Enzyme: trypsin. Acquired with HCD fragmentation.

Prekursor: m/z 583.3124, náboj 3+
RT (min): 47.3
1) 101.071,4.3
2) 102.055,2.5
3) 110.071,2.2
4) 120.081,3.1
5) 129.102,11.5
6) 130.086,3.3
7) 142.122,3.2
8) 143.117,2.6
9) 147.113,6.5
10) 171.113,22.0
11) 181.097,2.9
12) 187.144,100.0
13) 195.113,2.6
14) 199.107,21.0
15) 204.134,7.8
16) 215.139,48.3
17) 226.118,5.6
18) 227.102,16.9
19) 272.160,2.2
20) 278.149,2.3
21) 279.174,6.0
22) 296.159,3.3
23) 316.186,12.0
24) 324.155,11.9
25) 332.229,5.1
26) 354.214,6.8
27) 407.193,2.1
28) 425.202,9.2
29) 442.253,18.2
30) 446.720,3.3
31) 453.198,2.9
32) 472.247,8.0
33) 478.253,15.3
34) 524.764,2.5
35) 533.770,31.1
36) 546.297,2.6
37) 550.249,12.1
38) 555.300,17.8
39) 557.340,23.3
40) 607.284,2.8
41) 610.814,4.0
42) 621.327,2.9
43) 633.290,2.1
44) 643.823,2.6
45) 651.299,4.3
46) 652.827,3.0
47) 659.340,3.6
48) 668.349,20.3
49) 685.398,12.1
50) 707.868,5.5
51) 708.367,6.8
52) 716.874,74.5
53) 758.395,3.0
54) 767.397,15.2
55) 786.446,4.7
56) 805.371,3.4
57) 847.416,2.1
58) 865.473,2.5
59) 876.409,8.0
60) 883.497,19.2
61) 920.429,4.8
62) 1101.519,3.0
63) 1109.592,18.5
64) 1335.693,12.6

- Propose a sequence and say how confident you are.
  TITPPEPEPTGAPQKGK
Conf.: high, 99%

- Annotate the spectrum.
    101.071 imm Q
  102.055 imm E
  129.102 y(1)-H2O
  130.086 y(1)-NH3
  147.113 y(1)
  171.113 int. TP-CO
  181.097 int. TP-H2O
  187.144 a(2)
  195.113 int. PP
  199.107 int. TP
  204.134 y(2)
  215.139 b(2)
  226.118 int. PQ
  227.102 int. PE
  278.149 int. TPP-H2O
  279.174 y(5)++
  296.159 int. TPP
  316.186 b(3)
  324.155 int. PPE
  332.229 y(3)
  354.214 int. PQK
  425.202 int. TPPE
  442.253 y(9)++
  453.198 int. PEPE
  478.253 y(14)+++
  546.297 y(11)-H2O++
  550.249 int. PPEPE
  555.300 y(11)++
  557.340 y(5)
  610.814 y(12)-H2O++
  621.327 b(6)-H2O
  651.299 int. PEPEPT
  659.340 y(13)-H2O++
  668.349 y(13)++
  685.398 y(7)
  707.868 y(14)-H2O++
  708.367 y(14)-NH3++
  716.874 y(14)++
  758.395 y(15)-H2O++
  767.397 y(15)++
  786.446 y(8)
  847.416 b(8)-H2O
  883.497 y(9)
  1109.592 y(11)
  1335.693 y(13)